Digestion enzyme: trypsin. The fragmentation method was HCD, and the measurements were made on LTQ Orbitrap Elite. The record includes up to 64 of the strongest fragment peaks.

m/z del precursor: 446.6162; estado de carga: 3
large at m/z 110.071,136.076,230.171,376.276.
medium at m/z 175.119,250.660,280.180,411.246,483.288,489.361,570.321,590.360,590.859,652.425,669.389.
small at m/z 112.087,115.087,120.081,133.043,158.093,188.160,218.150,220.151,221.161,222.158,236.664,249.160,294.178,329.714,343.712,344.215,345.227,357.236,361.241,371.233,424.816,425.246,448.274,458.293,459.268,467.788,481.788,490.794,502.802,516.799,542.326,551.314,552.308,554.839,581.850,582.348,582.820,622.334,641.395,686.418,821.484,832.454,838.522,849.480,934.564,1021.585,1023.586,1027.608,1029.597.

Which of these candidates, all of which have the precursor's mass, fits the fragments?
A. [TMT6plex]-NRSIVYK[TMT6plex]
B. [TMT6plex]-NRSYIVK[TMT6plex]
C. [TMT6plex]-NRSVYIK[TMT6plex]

C fits best. b and y ions matched to peaks: 6 for A, 6 for B and 12 for C.

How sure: 0.99
Interpreted peaks:
m/z 112.087: immonium R-NH3
m/z 136.076: immonium Y
m/z 230.171: cleaved tag
m/z 250.660: b2++
m/z 280.180: y5+++
m/z 294.178: b3++
m/z 343.712: b4++
m/z 344.215: b1+
m/z 376.276: y1+
m/z 425.246: b5++
m/z 481.788: b6++
m/z 483.288: b2-NH3+
m/z 489.361: y2+
m/z 570.321: b3-NH3+
m/z 652.425: y3+
m/z 669.389: b4-NH3+
m/z 686.418: b4+
m/z 821.484: a5+
m/z 832.454: b5-NH3+
m/z 838.522: y5+
m/z 849.480: b5+